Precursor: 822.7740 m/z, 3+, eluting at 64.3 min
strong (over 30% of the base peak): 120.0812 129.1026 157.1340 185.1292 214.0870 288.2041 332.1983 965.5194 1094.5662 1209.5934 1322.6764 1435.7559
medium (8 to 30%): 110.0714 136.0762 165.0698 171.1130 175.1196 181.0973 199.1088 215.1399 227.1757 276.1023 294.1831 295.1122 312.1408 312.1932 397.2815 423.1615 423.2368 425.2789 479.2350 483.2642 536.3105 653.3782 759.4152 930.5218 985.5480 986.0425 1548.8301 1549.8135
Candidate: ALFM(+15.99)QPTLLLLDEPTNHLDLR
Estimated probability: 0.99
PTMs: oxidation on M4 | Monoisotopic mass: 2465.2988 Da | Precursor error: +0.5 ppm | Explained intensity: 79% | Backbone bonds with an ion: 12 of 20 | Observed mass: 2465.300 Da
Peak labels: 175.1196 = y1 | 288.2041 = y2 | 653.3782 = y5 | 965.5194 = y8 | 483.2642 = y8(2+) | 1094.5662 = y9 | 1209.5934 = y10 | 1322.6764 = y11 | 1435.7559 = y12 | 930.5218 = y16(2+) | 185.1292 = b2 | 332.1983 = b3 | 479.2350 = b4 | 985.5480 = y17-H2O(2+) | 986.0425 = y17-NH3(2+) | 157.1340 = a2 | 171.1130 = PT-CO internal | 181.0973 = PT-H2O internal | 199.1088 = PT internal | 215.1399 = TL internal | 227.1757 = LL internal | 276.1023 = M(+15.99)Q internal | 294.1831 = PTL-H2O internal | 295.1122 = FM(+15.99) internal | 312.1932 = PTL internal | 425.2789 = PTLL internal | 110.0714 = Imm-H | 120.0812 = Imm-F

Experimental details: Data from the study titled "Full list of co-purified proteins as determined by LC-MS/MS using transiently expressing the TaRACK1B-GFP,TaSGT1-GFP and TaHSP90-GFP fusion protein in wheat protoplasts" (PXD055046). The sample was obtained from Triticum aestivum. Experimental condition: material: protoplasts; genotype: transient expression of TaSGT1-GFP; treatment: bait TaSGT1-GFP; time: 16 h after transfection; extract: immunoprecipitation eluate. enzyme=trypsin. Fragmentation | HCD.